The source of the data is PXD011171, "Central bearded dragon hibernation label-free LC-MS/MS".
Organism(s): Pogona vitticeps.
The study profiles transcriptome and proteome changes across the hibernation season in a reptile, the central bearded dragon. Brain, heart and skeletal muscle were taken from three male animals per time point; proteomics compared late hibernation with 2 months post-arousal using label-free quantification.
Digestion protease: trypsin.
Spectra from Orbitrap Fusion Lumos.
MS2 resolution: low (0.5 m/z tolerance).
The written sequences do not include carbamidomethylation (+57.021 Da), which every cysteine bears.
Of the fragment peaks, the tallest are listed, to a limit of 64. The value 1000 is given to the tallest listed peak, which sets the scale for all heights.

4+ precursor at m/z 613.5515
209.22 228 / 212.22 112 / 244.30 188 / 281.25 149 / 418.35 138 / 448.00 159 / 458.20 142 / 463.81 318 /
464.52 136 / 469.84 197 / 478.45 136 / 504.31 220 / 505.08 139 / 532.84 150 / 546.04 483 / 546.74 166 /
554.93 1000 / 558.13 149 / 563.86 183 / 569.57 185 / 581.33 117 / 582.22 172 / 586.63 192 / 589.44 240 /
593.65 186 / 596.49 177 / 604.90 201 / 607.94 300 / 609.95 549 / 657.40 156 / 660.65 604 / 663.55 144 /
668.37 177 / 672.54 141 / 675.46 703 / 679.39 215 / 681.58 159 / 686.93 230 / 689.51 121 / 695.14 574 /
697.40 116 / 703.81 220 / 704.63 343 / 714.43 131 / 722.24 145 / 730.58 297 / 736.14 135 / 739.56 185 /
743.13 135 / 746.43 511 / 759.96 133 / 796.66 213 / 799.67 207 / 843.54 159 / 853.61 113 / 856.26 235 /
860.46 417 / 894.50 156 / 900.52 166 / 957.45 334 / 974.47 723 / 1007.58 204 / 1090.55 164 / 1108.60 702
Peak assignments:
- 209.22: b2
- 244.30: y2
- 418.35: y4
- 448.00: b8++
- 504.31: b9++
- 554.93: b10++
- 657.40: y6-H2O
- 660.65: b12++
- 672.54: y13++
- 675.46: y6
- 695.14: b13-H2O++
- 703.81: b13++
- 730.58: b14-H2O++
- 739.56: b14++
- 746.43: y7
- 796.66: b15++
- 853.61: b16++
- 860.46: y8
- 894.50: b8
- 900.52: y17++
- 957.45: y9-NH3
- 974.47: y9
- 1007.58: b9
- 1108.60: b10
Proposed peptide: AHADTRIELTPNSANNAEQSSPK - secure
Modifications: none | Theoretical neutral mass: 2450.1786 Da | Share of listed intensity explained: 52% | Backbone bonds with an ion: 13 of 22 | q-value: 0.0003 | Protein: Protein NDRG1 isoform X1 (NDRG1, A0ABM5GCS0) | Species: Pogona vitticeps | Observed mass: 2450.177 Da